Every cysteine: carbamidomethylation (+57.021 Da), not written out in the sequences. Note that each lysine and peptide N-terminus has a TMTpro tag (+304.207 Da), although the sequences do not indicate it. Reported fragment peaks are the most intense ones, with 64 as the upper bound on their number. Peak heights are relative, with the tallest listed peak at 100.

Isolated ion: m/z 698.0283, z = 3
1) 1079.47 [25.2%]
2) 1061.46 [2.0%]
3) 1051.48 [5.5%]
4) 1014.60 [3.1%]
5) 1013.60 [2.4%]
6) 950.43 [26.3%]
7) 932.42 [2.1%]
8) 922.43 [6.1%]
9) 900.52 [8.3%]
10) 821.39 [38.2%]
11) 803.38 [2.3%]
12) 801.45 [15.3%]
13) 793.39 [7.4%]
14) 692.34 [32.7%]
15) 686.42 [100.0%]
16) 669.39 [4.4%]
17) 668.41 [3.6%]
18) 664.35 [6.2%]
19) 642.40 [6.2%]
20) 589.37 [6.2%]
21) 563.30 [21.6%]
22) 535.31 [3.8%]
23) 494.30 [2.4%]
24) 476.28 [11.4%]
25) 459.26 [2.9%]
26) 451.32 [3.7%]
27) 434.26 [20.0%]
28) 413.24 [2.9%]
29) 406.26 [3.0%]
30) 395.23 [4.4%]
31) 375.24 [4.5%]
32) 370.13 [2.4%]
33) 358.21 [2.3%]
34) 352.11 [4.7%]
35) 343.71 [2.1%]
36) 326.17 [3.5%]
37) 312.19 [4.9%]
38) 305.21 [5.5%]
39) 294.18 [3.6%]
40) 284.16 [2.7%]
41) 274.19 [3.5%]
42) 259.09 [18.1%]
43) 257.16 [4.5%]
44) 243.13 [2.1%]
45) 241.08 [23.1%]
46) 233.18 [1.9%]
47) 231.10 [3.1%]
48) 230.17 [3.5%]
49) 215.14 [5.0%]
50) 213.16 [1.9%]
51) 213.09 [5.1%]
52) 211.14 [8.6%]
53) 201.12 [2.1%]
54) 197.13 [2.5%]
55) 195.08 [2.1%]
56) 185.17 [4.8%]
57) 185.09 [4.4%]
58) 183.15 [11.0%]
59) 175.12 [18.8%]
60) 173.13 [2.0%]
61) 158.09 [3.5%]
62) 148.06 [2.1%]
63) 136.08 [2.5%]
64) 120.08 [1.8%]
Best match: EEEEEELVDPLTTVR
Confidence in the match: almost certain
Modified residues: only the fixed ones; Calculated monoisotopic mass: 2091.0544 Da; Error: +4.1 ppm; Share of listed intensity explained: 92%; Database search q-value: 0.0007; Protein: Cytochrome b-c1 complex subunit 6, mitochondrial (Uqcrh, Q5M9I5); Residues: 18-32; Protein's organism: Rattus norvegicus; Precursor neutral mass: 2091.063 Da; Order not fixed by the main ion series: none
Assignments: [(158.09, "y1-17"), (173.13, "int(TV-28)"), (175.12, "y1"), (183.15, "int(PL-28)"), (185.09, "int(DP-28)"), (185.17, "int(LV-28)"), (197.13, "int(LT-18)"), (201.12, "int(TV)"), (211.14, "int(PL)"), (213.09, "int(DP)"), (213.16, "int(LV)"), (215.14, "int(LT)"), (231.10, "int(EE-28)"), (241.08, "int(EE-18)"), (243.13, "int(EL)"), (257.16, "y2-17"), (259.09, "int(EE)"), (274.19, "y2"), (294.18, "int(PLT-18)"), (305.21, "intact tag"), (312.19, "int(PLT)"), (326.17, "int(DPL)"), (343.71, "y6^2"), (358.21, "y3-17"), (375.24, "y3"), (406.26, "a1"), (413.24, "int(PLTT)"), (434.26, "b1"), (459.26, "y4-17"), (476.28, "y4"), (535.31, "a2"), (563.30, "b2"), (589.37, "y5"), (664.35, "a3"), (668.41, "y6-18"), (669.39, "y6-17"), (686.42, "y6"), (692.34, "b3"), (793.39, "a4"), (801.45, "y7"), (803.38, "b4-18"), (821.39, "b4"), (900.52, "y8"), (922.43, "a5"), (932.42, "b5-18"), (950.43, "b5"), (1013.60, "y9"), (1051.48, "a6"), (1061.46, "b6-18"), (1079.47, "b6")]

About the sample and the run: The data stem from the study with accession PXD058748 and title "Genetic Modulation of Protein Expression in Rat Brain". Species sampled: Rattus norvegicus. Brain proteomes of two parental rat strains and 29 HXB/BXH recombinant inbred strains were profiled by TMT-based proteomics to map genetic regulation of protein expression. Runs are fractions of pooled TMT-labelled samples, so individual strains are mixed within each run. Experimental condition: material: whole brain. Digestion: trypsin. Peptides were fragmented with HCD and the spectra were recorded on Orbitrap Fusion.